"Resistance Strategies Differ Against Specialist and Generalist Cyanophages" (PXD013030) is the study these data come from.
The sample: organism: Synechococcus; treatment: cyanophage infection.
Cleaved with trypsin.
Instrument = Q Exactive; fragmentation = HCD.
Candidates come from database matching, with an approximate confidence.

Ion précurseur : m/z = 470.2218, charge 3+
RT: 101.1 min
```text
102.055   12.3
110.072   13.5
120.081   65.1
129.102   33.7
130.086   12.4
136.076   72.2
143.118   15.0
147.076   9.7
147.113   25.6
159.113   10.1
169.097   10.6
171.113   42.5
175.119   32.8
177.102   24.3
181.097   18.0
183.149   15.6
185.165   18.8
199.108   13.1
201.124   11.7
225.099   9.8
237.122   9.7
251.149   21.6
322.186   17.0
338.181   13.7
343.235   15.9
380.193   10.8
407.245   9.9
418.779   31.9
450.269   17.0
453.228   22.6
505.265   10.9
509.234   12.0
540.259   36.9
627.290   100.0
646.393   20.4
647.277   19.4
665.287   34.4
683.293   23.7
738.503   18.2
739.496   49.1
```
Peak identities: 175.12 = y1 +R, 322.19 = y2 +F, 453.23 = y3 +M, 540.26 = y4 +S, 627.29 = y5 +S, 251.15 = b2 +IH, 380.19 = b3 +E, 509.23 = b4 +E, 683.29 = b6 +SS, 665.29 = b6-H2O, 102.06 = immonium E, 110.07 = immonium H, 120.08 = immonium F
Top hit: IHEESSVSSMFR
P(correct): 0.99
Lower-ranked matches: none
Mods: none; Formula: C59H93N17O21S; Mass error: -1.2 ppm; Share of listed intensity explained: 42%; Bonds covered: 9 of 11; Observed mass: 1407.644 Da; Residues whose order the peaks leave open: I1-H2